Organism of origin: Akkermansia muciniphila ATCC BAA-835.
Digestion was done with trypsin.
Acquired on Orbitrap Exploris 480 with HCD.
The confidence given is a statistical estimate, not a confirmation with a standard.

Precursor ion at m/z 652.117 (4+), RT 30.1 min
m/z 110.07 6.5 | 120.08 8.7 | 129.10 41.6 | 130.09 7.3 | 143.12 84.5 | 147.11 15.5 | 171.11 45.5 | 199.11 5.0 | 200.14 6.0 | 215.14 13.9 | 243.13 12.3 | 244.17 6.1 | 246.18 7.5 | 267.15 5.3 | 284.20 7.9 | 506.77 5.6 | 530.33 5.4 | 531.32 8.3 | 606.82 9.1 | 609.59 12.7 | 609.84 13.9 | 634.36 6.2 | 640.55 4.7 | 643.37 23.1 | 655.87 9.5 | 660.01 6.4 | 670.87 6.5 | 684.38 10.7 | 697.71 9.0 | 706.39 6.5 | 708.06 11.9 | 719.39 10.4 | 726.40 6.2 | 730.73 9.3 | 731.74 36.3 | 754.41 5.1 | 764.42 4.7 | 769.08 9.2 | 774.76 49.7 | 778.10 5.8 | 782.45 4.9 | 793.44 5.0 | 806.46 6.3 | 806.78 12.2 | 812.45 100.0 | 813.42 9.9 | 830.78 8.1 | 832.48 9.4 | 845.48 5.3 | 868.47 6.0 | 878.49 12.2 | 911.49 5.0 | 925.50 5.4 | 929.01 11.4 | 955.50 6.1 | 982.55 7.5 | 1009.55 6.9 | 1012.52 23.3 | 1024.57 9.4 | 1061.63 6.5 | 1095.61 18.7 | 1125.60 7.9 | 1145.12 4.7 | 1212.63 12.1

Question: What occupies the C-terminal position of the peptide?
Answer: It is lysine (K).

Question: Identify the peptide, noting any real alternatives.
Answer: AVLEAAGVRDIVAKSLGSSNHANVVK
Match probability: 99%
Also possible: none found

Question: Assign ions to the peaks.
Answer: 110.07 Imm-H, 129.10 y1-H2O, 130.09 y1-NH3, 143.12 a2, 147.11 y1, 171.11 b2, 200.14 internal AK, 215.14 internal LE-CO, 243.13 internal LE, 246.18 y2, 284.20 b3, 506.77 y10++, 530.33 y5, 606.82 y12++, 609.59 y24++++, 609.84 y24++++ 13C, 670.87 y13++, 684.38 y20+++, 706.39 y14++, 708.06 y21+++, 731.74 y22+++, 754.41 b23+++, 774.76 y23+++, 812.45 y16++, 845.48 y25+++, 868.47 y8, 955.50 y9, 1012.52 y10, 1095.61 b11, 1125.60 y11, 1212.63 y12